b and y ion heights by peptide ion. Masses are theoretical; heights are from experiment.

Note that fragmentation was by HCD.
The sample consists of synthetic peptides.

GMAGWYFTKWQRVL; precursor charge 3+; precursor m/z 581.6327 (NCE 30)
[132.102, 0.160] = y1
[189.069, 0.380] = b2
[231.170, 0.020] = y2
[260.106, 0.070] = b3
[387.271, 0.060] = y3
[415.256, 0.040] = y6++
[465.780, 0.040] = y7++
[515.330, 0.110] = y4
[539.314, 0.120] = y8++
[620.846, 0.360] = y9++
[701.409, 0.260] = y5
[713.885, 0.150] = y10++
[742.396, 0.500] = y11++
[777.914, 1.000] = y12++
[829.504, 0.110] = y6
[930.552, 0.170] = y7
[1077.620, 0.160] = y8
[1240.684, 0.060] = y9

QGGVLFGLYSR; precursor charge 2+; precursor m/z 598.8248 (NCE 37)
[175.119, 0.170] = y1
[186.087, 0.140] = b2
[243.109, 0.180] = b3
[262.151, 0.090] = y2
[298.164, 0.060] = y5++
[342.177, 0.080] = b4
[425.214, 0.160] = y3
[538.298, 0.090] = y4
[595.320, 0.830] = y5
[742.388, 1.000] = y6
[855.472, 0.710] = y7
[954.541, 0.080] = y8
[1011.562, 0.210] = y9
[1068.584, 0.170] = y10

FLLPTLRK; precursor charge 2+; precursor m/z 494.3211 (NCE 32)
[261.160, 0.530] = b2
[307.703, 0.210] = y5++
[364.245, 0.110] = y6++
[374.244, 0.020] = b3
[420.787, 0.010] = y7++
[517.346, 0.070] = y4
[614.398, 1.000] = y5
[727.482, 0.340] = y6
[840.567, 0.040] = y7

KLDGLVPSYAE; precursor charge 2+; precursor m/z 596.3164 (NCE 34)
[148.060, 1.000] = y1
[219.098, 0.880] = y2
[242.186, 0.020] = b2
[357.213, 0.130] = b3
[362.224, 0.040] = b7++
[382.161, 0.110] = y3
[405.740, 0.020] = b8++
[414.235, 0.010] = b4
[469.193, 0.030] = y4
[527.319, 0.280] = b5
[566.246, 0.520] = y5
[626.387, 0.960] = b6
[665.314, 0.060] = y6
[723.440, 0.020] = b7
[810.472, 0.440] = b8
[973.535, 0.360] = b9
[1044.572, 0.100] = b10

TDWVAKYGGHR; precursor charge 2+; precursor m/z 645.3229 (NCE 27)
[175.119, 0.240] = y1
[217.082, 0.050] = b2
[403.161, 0.540] = b3
[426.221, 0.210] = y4
[444.246, 0.070] = y8++
[502.230, 0.190] = b4
[537.286, 1.000] = y9++
[573.267, 0.160] = b5
[589.284, 0.520] = y5
[594.799, 0.080] = y10++
[717.379, 0.350] = y6
[788.416, 0.830] = y7
[864.425, 0.080] = b7
[887.485, 0.230] = y8
[1073.564, 0.050] = y9
[1115.527, 0.080] = b10

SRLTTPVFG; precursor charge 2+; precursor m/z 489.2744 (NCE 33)
[223.108, 0.630] = y2
[244.140, 0.020] = b2
[328.690, 0.100] = b6++
[419.229, 0.020] = y4
[458.272, 0.030] = b4
[559.320, 0.430] = b5
[656.373, 0.030] = b6
[755.441, 1.000] = b7

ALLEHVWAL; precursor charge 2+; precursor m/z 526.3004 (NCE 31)
[132.102, 1.000] = y1
[185.128, 0.760] = b2
[203.139, 0.890] = y2
[298.213, 0.110] = b3
[389.218, 0.070] = y3
[425.235, 0.140] = b7++
[460.753, 0.100] = b8++
[564.314, 0.240] = b5
[625.346, 0.110] = y5
[663.382, 0.710] = b6
[754.388, 0.100] = y6
[849.462, 0.680] = b7
[867.472, 0.630] = y7
[920.499, 0.920] = b8

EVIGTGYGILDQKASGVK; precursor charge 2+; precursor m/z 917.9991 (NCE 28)
[147.113, 0.140] = y1
[229.118, 0.710] = b2
[246.181, 0.050] = y2
[303.203, 0.130] = y3
[342.202, 0.110] = b3
[390.235, 0.240] = y4
[399.224, 0.120] = b4
[461.272, 0.220] = y5
[473.272, 0.020] = y9++
[500.271, 0.120] = b5
[529.814, 0.010] = y10++
[557.293, 0.100] = b6
[558.325, 0.060] = y11++
[589.367, 0.140] = y6
[639.856, 0.080] = y12++
[668.367, 0.170] = y13++
[717.425, 0.460] = y7
[718.891, 0.230] = y14++
[720.356, 0.120] = b7
[747.402, 0.720] = y15++
[777.378, 0.110] = b8
[803.944, 1.000] = y16++
[832.452, 0.430] = y8
[853.478, 0.060] = y17++
[890.462, 0.150] = b9
[945.536, 0.730] = y9
[1003.546, 0.040] = b10
[1058.620, 0.170] = y10
[1115.642, 0.850] = y11
[1118.573, 0.060] = b11
[1278.705, 0.250] = y12
[1335.727, 0.460] = y13
[1374.726, 0.020] = b13
[1436.774, 0.110] = y14
[1445.763, 0.020] = b14
[1493.796, 0.300] = y15
[1606.880, 0.050] = y16

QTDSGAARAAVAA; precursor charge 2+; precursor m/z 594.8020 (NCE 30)
[161.092, 0.570] = y2
[230.114, 0.280] = b2
[331.198, 0.020] = y4
[345.140, 0.080] = b3
[394.188, 0.020] = b8++
[429.707, 0.110] = b9++
[432.173, 0.030] = b4
[514.760, 0.250] = b11++
[550.278, 0.120] = b12++
[558.336, 0.140] = y6
[629.373, 0.310] = y7
[700.410, 0.220] = y8
[757.432, 0.570] = y9
[844.464, 0.520] = y10
[858.406, 0.050] = b9
[959.490, 1.000] = y11
[1028.512, 0.150] = b11
[1060.538, 0.200] = y12